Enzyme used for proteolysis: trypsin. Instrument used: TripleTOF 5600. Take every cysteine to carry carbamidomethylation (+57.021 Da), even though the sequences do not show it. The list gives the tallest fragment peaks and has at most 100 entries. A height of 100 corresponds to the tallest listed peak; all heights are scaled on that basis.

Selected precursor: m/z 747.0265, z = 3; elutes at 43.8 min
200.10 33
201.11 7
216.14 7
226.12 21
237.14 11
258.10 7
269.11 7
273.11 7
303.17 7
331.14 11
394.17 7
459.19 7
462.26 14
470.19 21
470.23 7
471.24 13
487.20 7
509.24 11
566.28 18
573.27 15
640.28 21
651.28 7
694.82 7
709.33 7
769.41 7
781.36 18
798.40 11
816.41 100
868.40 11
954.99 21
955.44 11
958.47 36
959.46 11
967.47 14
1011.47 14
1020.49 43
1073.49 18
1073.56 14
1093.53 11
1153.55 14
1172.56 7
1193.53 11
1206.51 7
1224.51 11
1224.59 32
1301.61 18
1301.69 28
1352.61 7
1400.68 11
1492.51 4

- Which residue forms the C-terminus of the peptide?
  Lysine (K).

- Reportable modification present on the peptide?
  No, none to report.

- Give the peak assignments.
  462.26 y4+ | 816.41 y7+ | 958.47 y9+ | 1073.49 y10+ | 1172.56 y11+ | 1301.61 y12+ | 1400.68 y13+ | 954.99 y18++ | 1020.49 y19++ | 200.10 b2+ | 331.14 b3+ | 1352.61 b13+ | 798.40 y7-H2O+ | 471.24 y9-NH3++ | 1011.47 y19-H2O++ | 470.19 internal PQED

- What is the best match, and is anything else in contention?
  AQMSGQVHVEVDAAPQEDLSK [99%]

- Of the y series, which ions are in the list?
  y4, y7, y9, y10, y11, y12, y13, y18 and y19.

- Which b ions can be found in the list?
  b2, b3 and b13.